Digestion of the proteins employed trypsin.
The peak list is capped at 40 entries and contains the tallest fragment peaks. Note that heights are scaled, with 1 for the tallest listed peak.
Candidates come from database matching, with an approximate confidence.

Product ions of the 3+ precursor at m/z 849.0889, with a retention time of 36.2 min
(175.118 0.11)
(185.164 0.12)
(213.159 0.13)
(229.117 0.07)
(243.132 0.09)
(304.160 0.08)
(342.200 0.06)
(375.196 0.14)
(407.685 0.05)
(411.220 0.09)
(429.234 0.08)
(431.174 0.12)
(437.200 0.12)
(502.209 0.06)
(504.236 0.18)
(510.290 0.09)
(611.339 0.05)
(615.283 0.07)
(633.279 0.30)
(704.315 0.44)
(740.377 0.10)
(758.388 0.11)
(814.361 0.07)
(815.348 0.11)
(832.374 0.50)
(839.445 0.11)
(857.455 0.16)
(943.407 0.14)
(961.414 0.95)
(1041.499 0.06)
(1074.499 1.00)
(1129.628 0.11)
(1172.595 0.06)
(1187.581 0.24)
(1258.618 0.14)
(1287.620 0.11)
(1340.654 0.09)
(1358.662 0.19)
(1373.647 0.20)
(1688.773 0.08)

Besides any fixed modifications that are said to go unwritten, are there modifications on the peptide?
No, none to report.

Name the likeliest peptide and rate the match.
VLESVTEVSDIDAIIEQAEEAER, probability 0.99

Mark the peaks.
y9 1074.499 | y8 961.414 | y7 832.374 | y6 704.315 | y5 633.279 | y10 1187.581 | y12 1373.647 | b13 1358.662 | y4 504.236 | b8 857.455 | y8-H2O 943.407 | y11 1258.618 | y3 375.196 | b2 213.159 | a2 185.164 | int EVSD 431.174 | b8-H2O 839.445 | y1 175.118 | b7 758.388 | b12 1287.620 | y7-NH3 815.348 | b7-H2O 740.377 | b13-H2O 1340.654 | int LE 243.132 | b5-H2O 510.290 | b4-H2O 411.220 | y15 1688.773 | b4 429.234 | y2 304.160 | int EV 229.117 | y7-H2O 814.361 | b10-H2O 1041.499 | b11 1172.595 | b3 342.200 | b6-H2O 611.339 | y7-H2O 2+ 407.685

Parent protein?
GTPase LSG1-1 (LSG1-1, Q9SHS8), residues 38 to 60; it is shared, with other genes numbering 9.